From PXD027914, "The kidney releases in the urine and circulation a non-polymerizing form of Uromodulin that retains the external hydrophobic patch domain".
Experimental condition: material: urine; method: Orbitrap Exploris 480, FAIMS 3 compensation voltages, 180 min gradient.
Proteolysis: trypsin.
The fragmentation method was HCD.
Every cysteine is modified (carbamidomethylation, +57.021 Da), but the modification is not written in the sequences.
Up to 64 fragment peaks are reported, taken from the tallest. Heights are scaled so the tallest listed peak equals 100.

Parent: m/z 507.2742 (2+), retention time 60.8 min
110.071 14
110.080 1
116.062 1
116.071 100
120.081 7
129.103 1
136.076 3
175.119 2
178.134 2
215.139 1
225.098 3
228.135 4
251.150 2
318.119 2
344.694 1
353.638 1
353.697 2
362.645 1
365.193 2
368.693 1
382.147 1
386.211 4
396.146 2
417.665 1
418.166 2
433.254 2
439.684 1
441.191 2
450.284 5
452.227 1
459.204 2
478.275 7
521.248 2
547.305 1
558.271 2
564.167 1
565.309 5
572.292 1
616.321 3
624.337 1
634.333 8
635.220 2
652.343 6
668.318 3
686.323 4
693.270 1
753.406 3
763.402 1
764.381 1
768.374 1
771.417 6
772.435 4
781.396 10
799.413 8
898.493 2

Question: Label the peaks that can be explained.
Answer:
116.071,y1
110.071,Imm-H
781.396,b7-H2O
634.333,b6-H2O
799.413,b7
120.081,Imm-F
478.275,b4
771.417,a7
652.343,b6
450.284,a4
565.309,b5
228.135,b2
225.098,internal HS
251.150,internal LH
365.193,internal NLH
215.139,y2
452.227,internal NLHS
547.305,b5-H2O

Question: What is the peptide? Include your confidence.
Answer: INLHSSFVP
Chance of being right: 98%

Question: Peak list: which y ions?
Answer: y1 and y2.